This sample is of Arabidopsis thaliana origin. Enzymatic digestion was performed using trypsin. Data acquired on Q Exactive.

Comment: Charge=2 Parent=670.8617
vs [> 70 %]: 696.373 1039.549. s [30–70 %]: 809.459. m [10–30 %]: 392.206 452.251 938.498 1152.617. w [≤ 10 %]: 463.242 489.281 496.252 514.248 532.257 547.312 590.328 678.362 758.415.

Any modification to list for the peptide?
Modifications to report: none.

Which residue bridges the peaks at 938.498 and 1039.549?
Observed difference: 101.051. Matching residue: threonine (T). Residue mass: 101.048.

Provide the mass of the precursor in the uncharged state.
1339.709 Da, where the mass equals 2 times (m/z − 1.00728).

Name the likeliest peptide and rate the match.
* STITELPFFASK (prob. 0.99)

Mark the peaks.
452.251 y4, 696.373 y6, 809.459 y7, 938.498 y8, 1039.549 y9, 1152.617 y10, 532.257 b5, 678.362 y6-18, 514.248 b5-18

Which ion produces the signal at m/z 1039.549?
You are looking at y9 at m/z 1039.549, which corresponds to the last 9 residues (TELPFFASK), charge 1+.

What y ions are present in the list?
y4, y6, y7, y8, y9 and y10.

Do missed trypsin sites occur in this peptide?
None.

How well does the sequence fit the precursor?
Theory gives m/z 670.8585; the error is then +4.8 ppm.